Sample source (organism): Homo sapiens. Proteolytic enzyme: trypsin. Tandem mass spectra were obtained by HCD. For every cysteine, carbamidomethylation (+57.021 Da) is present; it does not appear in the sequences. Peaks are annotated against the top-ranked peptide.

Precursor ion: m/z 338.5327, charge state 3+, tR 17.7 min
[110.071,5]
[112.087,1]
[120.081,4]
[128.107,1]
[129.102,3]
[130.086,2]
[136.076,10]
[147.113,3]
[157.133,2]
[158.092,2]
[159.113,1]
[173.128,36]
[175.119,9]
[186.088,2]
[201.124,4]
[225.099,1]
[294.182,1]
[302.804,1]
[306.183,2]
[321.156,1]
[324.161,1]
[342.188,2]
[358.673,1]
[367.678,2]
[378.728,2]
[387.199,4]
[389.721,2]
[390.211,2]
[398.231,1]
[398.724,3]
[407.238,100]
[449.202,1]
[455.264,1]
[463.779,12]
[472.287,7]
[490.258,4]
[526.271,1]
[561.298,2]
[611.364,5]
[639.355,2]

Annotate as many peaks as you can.
y1 +R at 175.119; y4 +PSL at 472.287; y6^2 +QR at 378.728; y7^2 +G at 407.238; y8^2 +L at 463.779; b2 +SL at 201.124; b6 at 639.355; y1-NH3 at 158.092; y4-NH3 at 455.264; y5-NH3 at 611.364; y5-NH3^2 at 306.183; y7-H2O^2 at 398.231; y7-NH3^2 at 398.724; a2 at 173.128; int. GQ at 186.088; int. GQR at 342.188; imm. R-NH3 at 112.087

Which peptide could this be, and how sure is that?
SLGQRPSLR
Conf.: high, 99%
Other contenders: n/a

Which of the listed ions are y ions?
y1, y4, y6, y7 and y8.

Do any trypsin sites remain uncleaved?
Count: 0.

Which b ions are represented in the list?
b2 and b6.